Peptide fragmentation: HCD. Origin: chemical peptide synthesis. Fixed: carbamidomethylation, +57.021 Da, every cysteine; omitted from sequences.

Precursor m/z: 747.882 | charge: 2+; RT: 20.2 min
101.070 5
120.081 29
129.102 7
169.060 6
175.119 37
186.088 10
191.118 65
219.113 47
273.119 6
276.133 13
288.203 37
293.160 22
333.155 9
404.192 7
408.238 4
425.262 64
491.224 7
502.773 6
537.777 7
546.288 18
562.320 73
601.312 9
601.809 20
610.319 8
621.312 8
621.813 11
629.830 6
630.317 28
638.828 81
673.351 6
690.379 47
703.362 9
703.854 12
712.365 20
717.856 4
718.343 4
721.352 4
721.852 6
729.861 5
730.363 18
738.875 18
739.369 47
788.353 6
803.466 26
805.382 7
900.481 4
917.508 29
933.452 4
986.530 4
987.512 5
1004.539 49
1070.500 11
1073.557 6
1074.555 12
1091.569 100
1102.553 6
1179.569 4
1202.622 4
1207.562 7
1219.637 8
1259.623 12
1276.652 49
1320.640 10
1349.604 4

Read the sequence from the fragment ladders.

The precursor's neutral mass is 1493.749 Da, given m/z 747.882 and charge 2+.

y series | from C-terminus | start H2O + H+ (19.018):
y1 175.119: +156.101 = R
y2 288.203: +113.084 = L/I
y3 425.262: +137.059 = H
y4 562.320: +137.058 = H
y5 690.379: +128.059 = Q
y6 803.466: +113.087 = L/I
y7 917.508: +114.042 = N
y8 1004.539: +87.031 = S
y9 1091.569: +87.030 = S
y10 1219.637: +128.068 = Q
y11 1276.652: +57.015 = G
Subtract the last y ion from the whole peptide (MH+): 218.10 = possibly A + F

b-ion series, N-terminus onward, starting at 1.007 (a proton):
b2 219.113: +218.106 = possibly A + F
b3 276.133: +57.020 = G
b4 404.192: +128.059 = Q
b5 491.224: +87.032 = S
b? 805.382: +314.158 = possibly K + W
b? 1070.500: +265.118 = possibly H + Q
b? 1207.562: +137.062 = H
b? 1320.640: +113.078 = L/I
Remainder from the last b ion to MH+ minus water: 156.11 = R

Reading, N- to C-terminus: [218.106 Da]GQSSNLQHHLR (unresolved stretches are given as masses). Mass does not tell L from I, so L stands for either.

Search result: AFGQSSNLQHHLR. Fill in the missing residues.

218.106 Da is AF, whose residues add up to 218.106.
Calculated mass 1493.749 Da; observed 1493.749 Da.

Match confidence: 99%
Assignments:
immonium Q: 101.07
immonium F: 120.08
y1: 175.12
internal GQ: 186.09
a2: 191.12
b2: 219.11
internal GQS: 273.12
b3: 276.13
y2: 288.20
internal FGQ: 333.16
b4: 404.19
y3-NH3: 408.24
y3: 425.26
b5: 491.22
y8++: 502.77
y9-NH3++: 537.78
y9++: 546.29
y4: 562.32
y10-H2O++: 601.31
y10-NH3++: 601.81
y10++: 610.32
y11-H2O++: 629.83
y11-NH3++: 630.32
y11++: 638.83
y5-NH3: 673.35
y5: 690.38
y12-H2O++: 703.36
y12-NH3++: 703.85
y12++: 712.37
prec-H2O++: 738.88
prec-NH3++: 739.37
b8-NH3: 788.35
y6: 803.47
b8: 805.38
y7-NH3: 900.48
y7: 917.51
y8-H2O: 986.53
y8-NH3: 987.51
y8: 1004.54
b10: 1070.50
y9-H2O: 1073.56
y9: 1091.57
a11: 1179.57
b11: 1207.56
y10: 1219.64
y11-NH3: 1259.62
y11: 1276.65
b12: 1320.64